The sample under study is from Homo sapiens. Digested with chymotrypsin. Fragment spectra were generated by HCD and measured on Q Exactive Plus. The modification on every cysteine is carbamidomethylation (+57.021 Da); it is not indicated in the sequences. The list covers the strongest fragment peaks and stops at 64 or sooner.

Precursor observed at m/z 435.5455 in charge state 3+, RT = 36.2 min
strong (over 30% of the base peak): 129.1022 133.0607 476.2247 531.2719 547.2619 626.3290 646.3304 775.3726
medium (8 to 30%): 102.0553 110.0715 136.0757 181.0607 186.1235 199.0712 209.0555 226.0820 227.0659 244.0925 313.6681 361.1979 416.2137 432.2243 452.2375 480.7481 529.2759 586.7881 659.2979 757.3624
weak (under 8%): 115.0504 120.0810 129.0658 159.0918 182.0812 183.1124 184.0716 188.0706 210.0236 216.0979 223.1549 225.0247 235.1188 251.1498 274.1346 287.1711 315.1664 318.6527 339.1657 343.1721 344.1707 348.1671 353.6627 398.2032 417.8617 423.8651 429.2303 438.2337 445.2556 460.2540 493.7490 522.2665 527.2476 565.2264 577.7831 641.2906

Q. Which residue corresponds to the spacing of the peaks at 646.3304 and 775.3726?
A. Delta = 129.0422; match: glutamate (E) (residue mass 129.0426).

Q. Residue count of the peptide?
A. Residue count: 11.

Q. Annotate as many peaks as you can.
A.
| m/z | ion |
|---|---|
| 102.0553 | imm. E |
| 159.0918 | imm. W |
| 186.1235 | internal-GK |
| 216.0979 | a2 |
| 226.0820 | b2-H2O |
| 227.0659 | b2-NH3 |
| 244.0925 | b2 |
| 274.1346 | y4++ |
| 287.1711 | internal-TGK |
| 315.1664 | internal-GKE |
| 343.1721 | internal-ADR |
| 344.1707 | y2-NH3 |
| 361.1979 | y2 |
| 416.2137 | internal-TGKE |
| 452.2375 | y7++ |
| 476.2247 | y3 |
| 480.7481 | y8++ |
| 522.2665 | y9-H2O++ |
| 531.2719 | y9++ |
| 547.2619 | y4 |
| 586.7881 | y10-NH3++ |
| 641.2906 | b6-H2O |
| 646.3304 | y5 |
| 659.2979 | b6 |
| 757.3624 | y6-H2O |
| 775.3726 | y6 |

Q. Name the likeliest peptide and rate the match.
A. DQTGKEVADRW (0.99)

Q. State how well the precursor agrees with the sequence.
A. The m/z calculates to 435.5458, so the error is -0.8 ppm.

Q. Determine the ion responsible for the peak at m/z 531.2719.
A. The annotation at m/z 531.2719 is y9++, which stands for the last 9 residues (TGKEVADRW), charge 2+.